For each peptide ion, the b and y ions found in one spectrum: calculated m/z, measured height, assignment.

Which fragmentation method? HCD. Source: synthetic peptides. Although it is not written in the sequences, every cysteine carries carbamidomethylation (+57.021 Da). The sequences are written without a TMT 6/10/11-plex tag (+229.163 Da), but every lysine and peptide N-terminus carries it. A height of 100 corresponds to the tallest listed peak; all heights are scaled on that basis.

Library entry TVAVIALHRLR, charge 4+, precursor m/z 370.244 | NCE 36
175.119 (37) y1 / 288.203 (11) y2 / 291.185 (13) y4^2+ / 331.218 (61) b1 / 347.727 (19) y5^2+ / 383.246 (73) y6^2+
430.286 (91) b2 / 439.788 (66) y7^2+ / 444.304 (3) y3 / 489.322 (18) y8^2+ / 501.323 (100) b3 / 524.841 (4) y9^2+
581.363 (7) y4 / 600.392 (20) b4 / 652.424 (1) b10^2+ / 694.447 (4) y5 / 765.484 (6) y6

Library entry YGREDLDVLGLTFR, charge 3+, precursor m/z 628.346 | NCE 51
175.119 (68) y1 / 303.682 (18) b3^2+ / 322.187 (13) y2 / 368.203 (6) b4^2+ / 393.234 (25) b1 / 423.235 (7) y3
425.716 (59) b5^2+ / 450.255 (21) b2 / 482.258 (7) b6^2+ / 536.319 (3) y4 / 539.772 (100) b7^2+ / 593.341 (18) y5
606.356 (2) b3 / 645.848 (2) b9^2+ / 674.359 (3) b10^2+ / 706.425 (9) y6 / 735.399 (2) b4 / 805.493 (10) y7
850.426 (8) b5 / 920.520 (2) y8 / 963.510 (1) b6 / 1033.604 (2) y9 / 1078.537 (11) b7 / 1148.631 (1) y10

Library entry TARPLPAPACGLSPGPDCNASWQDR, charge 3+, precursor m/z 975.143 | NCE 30
175.119 (19) y1 / 468.795 (6) b7^2+ / 552.840 (6) b9^2+ / 624.757 (12) y10^2+ / 632.855 (6) b10^2+ / 653.267 (6) y11^2+
661.366 (31) b11^2+ / 691.316 (6) y5 / 701.794 (88) y12^2+ / 717.908 (56) b12^2+ / 745.310 (19) y13^2+ / 761.424 (100) b13^2+
838.461 (12) b15^2+ / 936.583 (12) b7 / 944.501 (19) b17^2+ / 1036.427 (25) y8 / 1248.506 (12) y10 / 1305.528 (19) y11
1375.155 (6) b24^2+ / 1402.580 (62) y12 / 1434.809 (12) b12 / 1489.612 (12) y13 / 1521.841 (25) b13